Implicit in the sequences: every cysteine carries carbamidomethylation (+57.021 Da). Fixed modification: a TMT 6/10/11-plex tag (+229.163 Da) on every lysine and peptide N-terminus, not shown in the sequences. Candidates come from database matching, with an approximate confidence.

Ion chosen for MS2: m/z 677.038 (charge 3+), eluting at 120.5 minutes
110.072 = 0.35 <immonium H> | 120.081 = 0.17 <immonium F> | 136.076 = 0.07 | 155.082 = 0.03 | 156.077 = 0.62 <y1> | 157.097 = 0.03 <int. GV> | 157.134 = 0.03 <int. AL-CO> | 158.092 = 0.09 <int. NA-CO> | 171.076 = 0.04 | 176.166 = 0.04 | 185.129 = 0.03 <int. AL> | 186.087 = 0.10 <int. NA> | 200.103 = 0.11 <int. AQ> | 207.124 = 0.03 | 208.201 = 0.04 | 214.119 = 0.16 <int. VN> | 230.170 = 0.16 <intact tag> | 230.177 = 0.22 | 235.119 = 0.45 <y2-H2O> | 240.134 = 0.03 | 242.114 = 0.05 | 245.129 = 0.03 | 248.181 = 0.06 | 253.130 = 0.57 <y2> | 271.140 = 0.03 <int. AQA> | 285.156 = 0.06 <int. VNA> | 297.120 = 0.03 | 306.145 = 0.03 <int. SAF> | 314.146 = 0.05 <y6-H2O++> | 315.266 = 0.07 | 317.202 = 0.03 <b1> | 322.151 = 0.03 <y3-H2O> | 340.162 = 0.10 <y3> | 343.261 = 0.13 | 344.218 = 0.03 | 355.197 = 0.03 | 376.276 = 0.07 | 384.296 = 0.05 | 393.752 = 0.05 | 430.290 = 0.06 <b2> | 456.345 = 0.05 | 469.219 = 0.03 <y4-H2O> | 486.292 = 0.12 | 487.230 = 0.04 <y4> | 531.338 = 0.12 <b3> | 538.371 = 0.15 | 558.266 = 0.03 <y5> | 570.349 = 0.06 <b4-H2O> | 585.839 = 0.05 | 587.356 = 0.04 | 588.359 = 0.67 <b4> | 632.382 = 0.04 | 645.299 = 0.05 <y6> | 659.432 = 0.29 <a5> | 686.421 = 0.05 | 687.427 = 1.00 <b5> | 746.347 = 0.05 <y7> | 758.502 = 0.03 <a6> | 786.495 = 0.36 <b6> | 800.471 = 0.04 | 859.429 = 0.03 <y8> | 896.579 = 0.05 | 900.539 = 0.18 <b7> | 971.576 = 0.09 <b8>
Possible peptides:
1. SLTGVVNAQALTSAFSPH	firm
Bond coverage: 16 of 17
Organism: Homo sapiens
Termini: one end was not made by the enzyme

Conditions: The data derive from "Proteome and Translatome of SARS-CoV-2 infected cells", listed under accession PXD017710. This sample is of Homo sapiens origin. Recorded for this sample: run type: fraction series; material: cells; fraction: 8. Digested with trypsin. The fragmentation method was HCD, and the measurements were made on Q Exactive HF.